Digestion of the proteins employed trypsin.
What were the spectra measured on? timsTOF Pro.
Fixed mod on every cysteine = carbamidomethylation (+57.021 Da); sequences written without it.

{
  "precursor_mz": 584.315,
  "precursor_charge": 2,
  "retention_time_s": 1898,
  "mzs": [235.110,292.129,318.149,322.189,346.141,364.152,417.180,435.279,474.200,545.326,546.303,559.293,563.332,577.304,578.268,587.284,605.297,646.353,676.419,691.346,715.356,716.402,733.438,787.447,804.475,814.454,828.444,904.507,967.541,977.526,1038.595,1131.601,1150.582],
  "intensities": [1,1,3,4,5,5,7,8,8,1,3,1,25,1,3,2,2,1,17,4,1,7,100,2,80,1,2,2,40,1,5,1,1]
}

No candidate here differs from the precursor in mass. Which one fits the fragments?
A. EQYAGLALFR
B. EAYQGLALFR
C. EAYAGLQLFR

Candidate C: EAYAGLQLFR.

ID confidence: 0.99
Interpreted peaks:
| m/z | ion |
|---|---|
| 733.438 | y6 |
| 804.475 | y7 |
| 967.541 | y8 |
| 563.332 | y4 |
| 676.419 | y5 |
| 474.200 | b5-H2O |
| 435.279 | y3 |
| 417.180 | b4-H2O |
| 346.141 | b3-H2O |
| 364.152 | b3 |
| 322.189 | y2 |
| 546.303 | y4-NH3 |
| 787.447 | y7-NH3 |
| 587.284 | b6-H2O |
| 605.297 | b6 |
| 292.129 | int. YAG |
| 545.326 | y4-H2O |
| 235.110 | int. AY |
| 577.304 | a6 |